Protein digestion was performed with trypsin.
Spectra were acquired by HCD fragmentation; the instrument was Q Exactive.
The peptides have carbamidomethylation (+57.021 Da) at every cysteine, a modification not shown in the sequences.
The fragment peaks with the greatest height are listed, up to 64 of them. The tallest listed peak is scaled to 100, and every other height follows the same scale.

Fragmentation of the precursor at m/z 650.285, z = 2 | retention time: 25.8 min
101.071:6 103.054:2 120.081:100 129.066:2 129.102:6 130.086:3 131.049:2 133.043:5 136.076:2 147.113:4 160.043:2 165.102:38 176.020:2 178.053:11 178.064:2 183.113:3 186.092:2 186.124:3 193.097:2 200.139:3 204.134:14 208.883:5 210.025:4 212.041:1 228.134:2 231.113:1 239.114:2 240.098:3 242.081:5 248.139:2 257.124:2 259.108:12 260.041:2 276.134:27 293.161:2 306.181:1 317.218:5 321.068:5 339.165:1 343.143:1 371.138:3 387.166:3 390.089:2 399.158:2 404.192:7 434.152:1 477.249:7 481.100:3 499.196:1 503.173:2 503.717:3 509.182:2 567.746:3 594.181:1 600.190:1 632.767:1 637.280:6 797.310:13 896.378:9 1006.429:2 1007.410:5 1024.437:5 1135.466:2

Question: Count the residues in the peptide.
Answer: 10 residues in total.

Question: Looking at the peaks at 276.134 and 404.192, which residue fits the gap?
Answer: The residue mass of glutamine (Q) is 128.059, which matches the gap of 128.058.

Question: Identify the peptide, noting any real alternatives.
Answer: FQQVCCCLGK [very strong]

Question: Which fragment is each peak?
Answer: 120.081 (imm(F)), 276.134 (b2), 204.134 (y2), 797.310 (y6), 259.108 (b2-NH3), 896.378 (y7), 404.192 (b3), 477.249 (y4), 129.102 (y1-H2O), 637.280 (y5), 101.071 (imm(Q)), 1007.410 (y8-NH3), 1024.437 (y8), 133.043 (imm(C(cam))), 317.218 (y3), 321.068 (internal CC), 147.113 (y1), 200.139 (internal QV-CO), 130.086 (y1-NH3), 186.124 (y2-H2O), 481.100 (internal CCC), 387.166 (b3-NH3), 399.158 (y6++), 257.124 (internal QQ), 248.139 (a2), 228.134 (internal QV), 594.181 (internal CCCL), 434.152 (internal CCL)

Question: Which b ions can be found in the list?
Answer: b2 and b3.

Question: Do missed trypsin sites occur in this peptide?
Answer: Missed cleavages: none.

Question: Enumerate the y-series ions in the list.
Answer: y1, y2, y3, y4, y5, y6, y7 and y8.

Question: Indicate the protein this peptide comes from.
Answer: GON domain-containing protein (A0A1I8G1P9), residues 2877 to 2886 (other genes whose proteins hold it: 1).